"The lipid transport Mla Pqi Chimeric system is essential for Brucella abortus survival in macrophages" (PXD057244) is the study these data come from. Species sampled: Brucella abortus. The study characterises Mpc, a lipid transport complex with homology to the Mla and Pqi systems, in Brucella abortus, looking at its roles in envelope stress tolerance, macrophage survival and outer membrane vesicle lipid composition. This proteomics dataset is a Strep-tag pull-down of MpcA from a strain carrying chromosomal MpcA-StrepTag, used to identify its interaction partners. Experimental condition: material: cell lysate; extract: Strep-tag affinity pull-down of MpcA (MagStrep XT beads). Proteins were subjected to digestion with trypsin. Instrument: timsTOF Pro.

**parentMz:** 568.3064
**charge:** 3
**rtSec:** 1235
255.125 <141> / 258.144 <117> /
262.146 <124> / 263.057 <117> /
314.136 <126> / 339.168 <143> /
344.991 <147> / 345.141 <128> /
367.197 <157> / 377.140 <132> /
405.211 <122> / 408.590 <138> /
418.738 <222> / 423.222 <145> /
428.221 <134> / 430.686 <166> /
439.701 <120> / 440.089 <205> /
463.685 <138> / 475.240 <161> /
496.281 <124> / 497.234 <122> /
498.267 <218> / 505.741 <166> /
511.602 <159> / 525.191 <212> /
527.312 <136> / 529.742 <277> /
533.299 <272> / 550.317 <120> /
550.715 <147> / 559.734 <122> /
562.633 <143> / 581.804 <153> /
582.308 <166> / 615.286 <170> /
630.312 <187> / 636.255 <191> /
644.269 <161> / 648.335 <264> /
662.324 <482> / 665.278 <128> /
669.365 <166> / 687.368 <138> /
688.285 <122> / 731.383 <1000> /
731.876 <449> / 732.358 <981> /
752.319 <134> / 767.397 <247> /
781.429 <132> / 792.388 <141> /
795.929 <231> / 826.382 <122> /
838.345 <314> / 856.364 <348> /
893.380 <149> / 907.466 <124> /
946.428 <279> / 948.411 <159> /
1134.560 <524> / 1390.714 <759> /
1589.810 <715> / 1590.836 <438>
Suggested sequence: LGAALDGLSEKDKETR - 90%
PTMs: none
Chemical formula: C71H123N21O27
Precursor error: +4.5 ppm
Bond coverage: 8 of 15
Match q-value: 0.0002
Taxon: Brucella abortus
Neutral mass: 1701.897 Da
Order not fixed by the main ion series: L5-D6, G7-K11, E14-R16
Annotation:
int GLS 258.144
y3 405.211
y14³⁺ 511.602
y4 533.299
precursor-NH3³⁺ 562.633
y10²⁺ 581.804
y10²⁺+i 582.308
y5-H2O 630.312
y5 648.335
y13²⁺ 731.383
y12 1390.714
y15 1589.810